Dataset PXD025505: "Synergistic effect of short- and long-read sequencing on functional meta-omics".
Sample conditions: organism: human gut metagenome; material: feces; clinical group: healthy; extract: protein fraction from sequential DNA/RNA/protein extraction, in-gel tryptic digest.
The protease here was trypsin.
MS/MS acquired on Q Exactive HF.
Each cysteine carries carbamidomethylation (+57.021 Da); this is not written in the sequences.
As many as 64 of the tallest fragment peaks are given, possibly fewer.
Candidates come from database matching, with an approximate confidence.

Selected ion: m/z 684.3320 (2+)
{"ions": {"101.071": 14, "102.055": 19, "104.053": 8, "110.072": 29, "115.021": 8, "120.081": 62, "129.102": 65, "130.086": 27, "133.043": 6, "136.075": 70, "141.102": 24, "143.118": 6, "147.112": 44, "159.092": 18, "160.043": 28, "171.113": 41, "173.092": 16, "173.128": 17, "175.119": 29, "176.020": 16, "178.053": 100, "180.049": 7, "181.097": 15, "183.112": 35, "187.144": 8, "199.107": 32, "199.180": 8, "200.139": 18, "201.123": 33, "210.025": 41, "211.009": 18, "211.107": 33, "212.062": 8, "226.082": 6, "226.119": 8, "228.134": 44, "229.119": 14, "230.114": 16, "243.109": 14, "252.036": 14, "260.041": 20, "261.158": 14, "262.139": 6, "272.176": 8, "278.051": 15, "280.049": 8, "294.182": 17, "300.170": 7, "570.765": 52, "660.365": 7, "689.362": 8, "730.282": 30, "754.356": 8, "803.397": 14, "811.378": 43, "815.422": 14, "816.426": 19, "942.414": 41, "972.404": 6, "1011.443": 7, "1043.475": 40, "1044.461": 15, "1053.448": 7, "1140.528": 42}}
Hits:
1. LNPTMGTTEEFK - 99%
Chemical formula: C59H94N14O21S
Theoretical neutral mass: 1366.6439 Da
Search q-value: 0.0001
Stretches of unproven order: L1-N2, T7-E10
Peak labels: 147.112 (y1) | 294.182 (y2) | 754.356 (y6) | 811.378 (y7) | 942.414 (y8) | 1043.475 (y9) | 1140.528 (y10) | 570.765 (y10++) | 228.134 (b2) | 129.102 (y1-H2O) | 130.086 (y1-NH3) | 211.107 (b2-NH3) | 200.139 (a2) | 102.055 (imm E) | 104.053 (imm M) | 120.081 (imm F)